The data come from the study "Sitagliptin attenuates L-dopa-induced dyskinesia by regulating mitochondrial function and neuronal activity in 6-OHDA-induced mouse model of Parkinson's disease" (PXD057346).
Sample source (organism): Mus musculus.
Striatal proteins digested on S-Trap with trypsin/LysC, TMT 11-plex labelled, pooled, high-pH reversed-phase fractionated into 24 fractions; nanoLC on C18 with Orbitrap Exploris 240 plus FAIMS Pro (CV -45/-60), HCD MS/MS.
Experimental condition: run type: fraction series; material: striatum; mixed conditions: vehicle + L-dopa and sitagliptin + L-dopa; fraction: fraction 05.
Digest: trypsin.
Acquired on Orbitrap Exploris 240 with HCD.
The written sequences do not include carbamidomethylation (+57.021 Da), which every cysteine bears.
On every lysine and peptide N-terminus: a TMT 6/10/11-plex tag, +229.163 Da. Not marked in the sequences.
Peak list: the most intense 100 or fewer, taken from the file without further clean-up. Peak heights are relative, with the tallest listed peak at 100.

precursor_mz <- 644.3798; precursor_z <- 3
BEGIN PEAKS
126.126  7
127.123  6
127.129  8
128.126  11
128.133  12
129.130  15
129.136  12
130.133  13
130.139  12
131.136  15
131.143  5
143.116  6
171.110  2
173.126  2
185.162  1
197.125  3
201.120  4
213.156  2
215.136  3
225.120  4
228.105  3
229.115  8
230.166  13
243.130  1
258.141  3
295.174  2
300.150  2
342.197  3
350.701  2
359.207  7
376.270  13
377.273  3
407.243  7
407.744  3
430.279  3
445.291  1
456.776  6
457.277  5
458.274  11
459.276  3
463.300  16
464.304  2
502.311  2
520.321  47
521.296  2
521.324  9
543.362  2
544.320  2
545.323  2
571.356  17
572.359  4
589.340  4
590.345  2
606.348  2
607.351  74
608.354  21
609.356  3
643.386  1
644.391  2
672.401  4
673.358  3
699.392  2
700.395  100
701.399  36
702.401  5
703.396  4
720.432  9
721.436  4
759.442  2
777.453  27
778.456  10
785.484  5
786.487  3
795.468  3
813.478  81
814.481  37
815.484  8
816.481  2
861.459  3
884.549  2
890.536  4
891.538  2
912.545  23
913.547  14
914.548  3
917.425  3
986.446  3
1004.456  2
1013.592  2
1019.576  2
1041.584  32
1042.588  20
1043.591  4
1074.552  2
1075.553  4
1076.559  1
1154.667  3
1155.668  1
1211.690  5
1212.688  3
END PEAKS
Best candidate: EVLEIVELGISGSK 99%
Formula: C81[13C]8H153N17[15N]2O27
Theoretical neutral mass: 1930.1392 Da
Error: -11.2 ppm
Intensity explained: 93%
Bonds covered: 13 of 13
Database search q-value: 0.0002
Source protein: Ral GTPase-activating protein subunit beta (Ralgapb, Q8BQZ4)
Residues: 848-861
Taxon: Mus musculus
Matched peaks: reporter at 126.13; reporter at 127.12; reporter at 127.13; reporter at 128.13; reporter at 128.13; reporter at 129.13; reporter at 129.14; reporter at 130.13; reporter at 130.14; reporter at 131.14; reporter at 131.14; int(LG-CO) at 143.12; int(LG) at 171.11; int(IS-CO) at 173.13; int(VL-CO) at 185.16; int(IS) at 201.12; int(VL) at 213.16; int(LE-CO) at 215.14; int(LE-H2O) at 225.12; int(VE) at 229.12; cleaved tag at 230.17; int(LE) at 243.13; int(GIS) at 258.14; y4-H2O^2 at 295.17; int(ELG) at 300.15; int(VLE) at 342.20; b1 at 359.21; y1 at 376.27; y1 iso1 at 377.27; a2 at 430.28; y2-H2O at 445.29; b2 at 458.27; b2 iso1 at 459.28; y2 at 463.30; y2 iso1 at 464.30; y3-H2O at 502.31; y3 at 520.32; y3 iso1 at 521.32; a3 at 543.36; b3 at 571.36; b3 iso1 at 572.36; y4-H2O at 589.34; y4-H2O iso1 at 590.35; y4 at 607.35; y4 iso1 at 608.35; y4 iso2 at 609.36; a4 at 672.40; b4 at 700.40; b4 iso1 at 701.40; b4 iso2 at 702.40; y5 at 720.43; y5 iso1 at 721.44; y6-H2O at 759.44; y6 at 777.45; y6 iso1 at 778.46; a5 at 785.48; a5 iso1 at 786.49; b5-H2O at 795.47; b5 at 813.48; b5 iso1 at 814.48; b5 iso2 at 815.48; b5 iso3 at 816.48; a6 at 884.55; y7 at 890.54; y7 iso1 at 891.54; b6 at 912.55; b6 iso1 at 913.55; b6 iso2 at 914.55; a7 at 1013.59; y8 at 1019.58; b7 at 1041.58; b7 iso1 at 1042.59; b7 iso2 at 1043.59; b8 at 1154.67; b8 iso1 at 1155.67; b9 at 1211.69; b9 iso1 at 1212.69